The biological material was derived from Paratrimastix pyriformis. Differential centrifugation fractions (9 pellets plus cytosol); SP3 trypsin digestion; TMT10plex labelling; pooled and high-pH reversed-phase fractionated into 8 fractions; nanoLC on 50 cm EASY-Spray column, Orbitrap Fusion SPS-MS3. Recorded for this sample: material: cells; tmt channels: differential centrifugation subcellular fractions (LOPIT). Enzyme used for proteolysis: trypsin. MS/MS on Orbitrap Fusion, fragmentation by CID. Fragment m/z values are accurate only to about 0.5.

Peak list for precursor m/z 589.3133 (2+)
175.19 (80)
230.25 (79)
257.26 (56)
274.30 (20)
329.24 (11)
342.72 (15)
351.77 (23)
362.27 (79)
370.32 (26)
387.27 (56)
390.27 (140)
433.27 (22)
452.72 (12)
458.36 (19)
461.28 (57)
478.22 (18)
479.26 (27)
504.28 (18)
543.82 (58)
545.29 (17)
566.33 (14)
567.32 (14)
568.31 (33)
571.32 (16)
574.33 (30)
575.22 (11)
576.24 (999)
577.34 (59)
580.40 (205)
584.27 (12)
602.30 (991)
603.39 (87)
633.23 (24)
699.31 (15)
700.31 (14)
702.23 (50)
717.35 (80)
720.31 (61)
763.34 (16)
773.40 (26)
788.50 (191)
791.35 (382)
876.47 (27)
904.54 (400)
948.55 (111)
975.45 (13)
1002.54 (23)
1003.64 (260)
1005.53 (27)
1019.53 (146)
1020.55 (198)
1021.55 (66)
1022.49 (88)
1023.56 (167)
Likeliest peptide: [TMT6plex]-C[Carbamidomethyl]ADGSAIVR, 99%
Modifications: a TMT 6/10/11-plex tag on the N-terminus and carbamidomethylation on C1 | Elemental formula: C45[13C]4H85N14[15N]O16S | Calculated monoisotopic mass: 1176.6124 Da | Mass error: -0.3 ppm | Backbone bonds with an ion: 8 of 8 | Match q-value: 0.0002 | Taxon: Paratrimastix pyriformis | Precursor neutral mass: 1176.612 Da
Labelled peaks:
175.19 (80) (y1+)
230.25 (79) (?)
257.26 (56) (y2-NH3+)
274.30 (20) (?)
329.24 (11) (?)
342.72 (15) (?)
351.77 (23) (?)
362.27 (79) (a1+)
370.32 (26) (y3-NH3+)
387.27 (56) (y3+)
390.27 (140) (b1+)
433.27 (22) (a2+)
452.72 (12) (?)
458.36 (19) (?)
461.28 (57) (b2+)
478.22 (18) (?)
479.26 (27) (?)
504.28 (18) (?)
543.82 (58) (?)
545.29 (17) (?)
566.33 (14) (?)
567.32 (14) (?)
568.31 (33) (?)
571.32 (16) (?)
574.33 (30) (?)
575.22 (11) (?)
576.24 (999) (b3+)
577.34 (59) (b3+ 13C)
580.40 (205) (prec-H2O++)
584.27 (12) (?)
602.30 (991) (y6+)
603.39 (87) (y6+ 13C)
633.23 (24) (b4+)
699.31 (15) (?)
700.31 (14) (?)
702.23 (50) (b5-H2O+)
717.35 (80) (y7+)
720.31 (61) (b5+)
763.34 (16) (?)
773.40 (26) (b6-H2O+)
788.50 (191) (y8+)
791.35 (382) (b6+)
876.47 (27) (a7+)
904.54 (400) (b7+)
948.55 (111) (?)
975.45 (13) (?)
1002.54 (23) (?)
1003.64 (260) (b8+)
1005.53 (27) (?)
1019.53 (146) (?)
1020.55 (198) (?)
1021.55 (66) (?)
1022.49 (88) (?)
1023.56 (167) (?)